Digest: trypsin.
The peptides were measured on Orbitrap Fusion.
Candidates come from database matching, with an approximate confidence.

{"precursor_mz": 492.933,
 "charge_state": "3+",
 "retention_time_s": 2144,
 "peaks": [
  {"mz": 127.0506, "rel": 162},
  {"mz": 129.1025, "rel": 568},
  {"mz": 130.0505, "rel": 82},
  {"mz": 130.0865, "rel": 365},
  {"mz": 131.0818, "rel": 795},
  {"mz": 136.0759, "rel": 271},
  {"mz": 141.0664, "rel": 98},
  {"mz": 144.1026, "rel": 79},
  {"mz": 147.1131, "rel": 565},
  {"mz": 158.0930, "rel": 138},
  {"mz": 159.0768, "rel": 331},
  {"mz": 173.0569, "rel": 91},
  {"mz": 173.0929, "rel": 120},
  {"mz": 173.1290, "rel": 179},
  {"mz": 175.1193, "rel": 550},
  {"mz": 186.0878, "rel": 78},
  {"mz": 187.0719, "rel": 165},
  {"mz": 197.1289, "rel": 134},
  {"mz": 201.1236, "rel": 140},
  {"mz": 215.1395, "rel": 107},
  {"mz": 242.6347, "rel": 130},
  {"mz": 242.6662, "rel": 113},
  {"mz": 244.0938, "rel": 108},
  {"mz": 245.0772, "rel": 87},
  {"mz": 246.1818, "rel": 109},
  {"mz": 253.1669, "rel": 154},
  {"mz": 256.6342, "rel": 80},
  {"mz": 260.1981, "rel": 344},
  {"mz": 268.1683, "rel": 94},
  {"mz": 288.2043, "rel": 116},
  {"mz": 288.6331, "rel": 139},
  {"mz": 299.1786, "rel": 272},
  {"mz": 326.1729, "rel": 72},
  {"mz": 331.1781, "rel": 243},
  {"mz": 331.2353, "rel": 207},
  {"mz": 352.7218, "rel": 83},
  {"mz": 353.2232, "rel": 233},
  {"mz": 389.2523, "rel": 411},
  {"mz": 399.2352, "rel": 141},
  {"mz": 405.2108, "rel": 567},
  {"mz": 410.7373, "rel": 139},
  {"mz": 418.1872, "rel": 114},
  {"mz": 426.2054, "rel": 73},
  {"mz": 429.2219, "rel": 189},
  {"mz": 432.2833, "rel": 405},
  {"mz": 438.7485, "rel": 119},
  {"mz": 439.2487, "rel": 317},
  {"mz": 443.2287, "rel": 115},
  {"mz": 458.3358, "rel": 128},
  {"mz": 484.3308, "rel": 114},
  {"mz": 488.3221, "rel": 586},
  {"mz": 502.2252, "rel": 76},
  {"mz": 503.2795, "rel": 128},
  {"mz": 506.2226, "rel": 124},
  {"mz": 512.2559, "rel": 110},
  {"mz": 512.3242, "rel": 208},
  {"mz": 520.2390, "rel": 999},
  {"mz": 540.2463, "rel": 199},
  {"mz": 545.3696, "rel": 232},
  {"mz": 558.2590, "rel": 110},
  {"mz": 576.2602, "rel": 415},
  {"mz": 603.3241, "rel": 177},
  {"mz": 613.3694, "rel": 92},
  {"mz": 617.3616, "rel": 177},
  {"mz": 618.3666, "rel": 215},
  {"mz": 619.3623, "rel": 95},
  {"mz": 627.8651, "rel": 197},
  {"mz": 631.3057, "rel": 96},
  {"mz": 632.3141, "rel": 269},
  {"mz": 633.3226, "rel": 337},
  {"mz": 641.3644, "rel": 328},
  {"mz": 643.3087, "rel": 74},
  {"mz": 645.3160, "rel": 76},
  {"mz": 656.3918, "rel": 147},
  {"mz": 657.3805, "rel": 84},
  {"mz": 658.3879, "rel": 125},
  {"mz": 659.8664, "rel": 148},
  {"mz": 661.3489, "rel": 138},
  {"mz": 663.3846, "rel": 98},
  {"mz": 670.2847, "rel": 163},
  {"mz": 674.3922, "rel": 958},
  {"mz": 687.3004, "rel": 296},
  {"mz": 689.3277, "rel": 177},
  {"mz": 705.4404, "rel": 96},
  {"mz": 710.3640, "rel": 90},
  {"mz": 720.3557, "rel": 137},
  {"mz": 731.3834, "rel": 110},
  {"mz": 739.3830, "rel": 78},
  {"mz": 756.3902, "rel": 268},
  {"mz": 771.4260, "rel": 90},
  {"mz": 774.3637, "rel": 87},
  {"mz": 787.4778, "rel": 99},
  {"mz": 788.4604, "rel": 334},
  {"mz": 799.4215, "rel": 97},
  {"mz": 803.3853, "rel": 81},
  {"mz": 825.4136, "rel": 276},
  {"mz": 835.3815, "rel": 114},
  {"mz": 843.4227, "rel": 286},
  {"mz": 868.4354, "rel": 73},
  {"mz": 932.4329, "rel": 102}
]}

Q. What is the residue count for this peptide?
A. Number of residues: 13.

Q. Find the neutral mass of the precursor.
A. The value is 1475.777 Da, the product of (m/z − 1.00728) and 3.

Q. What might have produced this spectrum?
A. SANRM(+15.99)INELTALK - 0.99

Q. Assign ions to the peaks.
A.
- a2, 131.0818
- y1-H2O, 129.1025
- y1, 147.1131
- b5, 576.2602
- y4, 432.2833
- y1-NH3, 130.0865
- y2, 260.1981
- y7, 788.4604
- b2, 159.0768
- y5, 545.3696
- y3, 331.2353
- y11-CH4SO(2+), 627.8651
- b4, 429.2219
- y11(2+), 659.8664
- y6-H2O, 656.3918
- b5(2+), 288.6331
- NRM(+15.99) internal, 418.1872
- b5-CH4SO, 512.2559
- b8, 932.4329
- b2-H2O, 141.0664
- y7-NH3, 771.4260
- y6-NH3, 657.3805
- b7, 803.3853
- b7-CH4SO, 739.3830
- b8-CH4SO, 868.4354

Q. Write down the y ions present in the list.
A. y1, y2, y3, y4, y5, y7 and y11.